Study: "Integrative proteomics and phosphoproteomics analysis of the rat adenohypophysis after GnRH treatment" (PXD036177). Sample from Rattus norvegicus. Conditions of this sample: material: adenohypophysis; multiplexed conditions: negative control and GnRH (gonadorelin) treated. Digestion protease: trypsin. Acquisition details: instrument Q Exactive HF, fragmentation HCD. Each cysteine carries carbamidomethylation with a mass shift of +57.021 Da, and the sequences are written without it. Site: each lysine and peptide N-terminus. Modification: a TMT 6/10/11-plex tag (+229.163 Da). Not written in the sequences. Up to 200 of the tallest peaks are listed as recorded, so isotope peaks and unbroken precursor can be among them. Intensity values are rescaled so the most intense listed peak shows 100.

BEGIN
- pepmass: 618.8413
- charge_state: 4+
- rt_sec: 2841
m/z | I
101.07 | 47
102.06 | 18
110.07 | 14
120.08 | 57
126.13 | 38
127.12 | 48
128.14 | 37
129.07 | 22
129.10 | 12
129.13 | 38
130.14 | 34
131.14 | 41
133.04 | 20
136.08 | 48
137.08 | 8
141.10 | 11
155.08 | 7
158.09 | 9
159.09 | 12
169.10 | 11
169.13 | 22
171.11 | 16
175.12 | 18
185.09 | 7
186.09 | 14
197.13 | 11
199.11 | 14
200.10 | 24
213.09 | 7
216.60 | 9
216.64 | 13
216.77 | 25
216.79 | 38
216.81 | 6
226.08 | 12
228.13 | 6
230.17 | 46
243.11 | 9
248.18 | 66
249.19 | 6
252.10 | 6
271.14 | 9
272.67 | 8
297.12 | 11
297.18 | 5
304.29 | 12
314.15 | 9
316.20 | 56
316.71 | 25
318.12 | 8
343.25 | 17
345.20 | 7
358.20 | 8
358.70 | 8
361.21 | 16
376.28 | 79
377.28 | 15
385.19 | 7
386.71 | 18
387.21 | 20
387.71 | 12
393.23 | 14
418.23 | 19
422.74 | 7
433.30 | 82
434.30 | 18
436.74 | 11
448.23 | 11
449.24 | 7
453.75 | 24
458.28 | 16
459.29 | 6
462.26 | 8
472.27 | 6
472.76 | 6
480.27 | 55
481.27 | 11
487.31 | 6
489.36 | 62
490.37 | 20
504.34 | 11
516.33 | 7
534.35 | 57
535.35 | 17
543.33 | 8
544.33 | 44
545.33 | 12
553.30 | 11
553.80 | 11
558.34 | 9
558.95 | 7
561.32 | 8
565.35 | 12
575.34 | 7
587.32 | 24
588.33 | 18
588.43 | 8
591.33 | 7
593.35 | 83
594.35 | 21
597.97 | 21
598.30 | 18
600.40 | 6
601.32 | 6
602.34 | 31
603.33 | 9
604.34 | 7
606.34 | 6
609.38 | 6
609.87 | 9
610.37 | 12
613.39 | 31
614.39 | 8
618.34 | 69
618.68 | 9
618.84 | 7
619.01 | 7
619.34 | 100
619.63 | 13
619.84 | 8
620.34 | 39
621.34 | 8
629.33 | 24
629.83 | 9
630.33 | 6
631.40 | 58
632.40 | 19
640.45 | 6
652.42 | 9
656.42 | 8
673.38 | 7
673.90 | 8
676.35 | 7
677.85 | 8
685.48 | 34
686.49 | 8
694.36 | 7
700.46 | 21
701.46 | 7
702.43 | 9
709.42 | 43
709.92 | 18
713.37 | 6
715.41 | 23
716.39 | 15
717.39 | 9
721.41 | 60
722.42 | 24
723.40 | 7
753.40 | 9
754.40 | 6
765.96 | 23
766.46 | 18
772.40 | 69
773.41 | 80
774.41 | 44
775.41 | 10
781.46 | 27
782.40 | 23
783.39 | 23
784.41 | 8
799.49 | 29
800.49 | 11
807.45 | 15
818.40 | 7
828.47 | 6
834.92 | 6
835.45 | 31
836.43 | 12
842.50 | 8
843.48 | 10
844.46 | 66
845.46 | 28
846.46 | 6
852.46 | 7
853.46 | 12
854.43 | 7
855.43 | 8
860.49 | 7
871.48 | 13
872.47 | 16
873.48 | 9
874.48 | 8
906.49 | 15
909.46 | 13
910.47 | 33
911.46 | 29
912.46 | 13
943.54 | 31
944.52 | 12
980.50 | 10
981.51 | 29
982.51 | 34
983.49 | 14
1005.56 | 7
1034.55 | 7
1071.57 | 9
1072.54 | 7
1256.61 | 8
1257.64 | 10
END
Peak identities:
- imm(E), 102.06
- imm(H), 110.07
- reporter, 126.13
- reporter, 127.12
- reporter, 128.14
- reporter, 129.13
- reporter, 130.14
- reporter, 131.14
- imm(C(cam)), 133.04
- imm(Y), 136.08
- imm(Y) 13C, 137.08
- imm(W), 159.09
- cleaved tag, 230.17
- y4++, 343.25
- y1, 376.28
- y1 13C, 377.28
- y2, 489.36
- b3, 543.33
- y3, 588.43
- p++++, 618.84
- b8++, 629.33
- b8++ 13C, 629.83
- b8++ 13C2, 630.33
- b4, 656.42
- b9++, 677.85
- y4, 685.48
- y4 13C, 686.49
- b10++, 713.37
- b12-H2O++, 834.92
- b5, 842.50
- b15-H2O++, 983.49
- b6, 1005.56
- b8, 1257.64
Best candidate: AIELWYHDPACTTPVLK
Estimated probability: 0.90
Mods: only the fixed ones
Chemical formula: C109[13C]8H180N24[15N]2O30S
Theoretical neutral mass: 2471.3288 Da
Share of listed intensity explained: 19%
Backbone bonds with an ion: 11 of 16
From protein: Exportin 7 (Xpo7, F1LQM9)
Location: 758-774
Likely also present: DLEQGVAGAYGLLCR/3 at m/z 617.66, with y1 175.12, y3 448.23, b2 458.28, y4 561.32, b3 587.32, y5 618.34, b5 772.40, b6 871.48, y9 980.50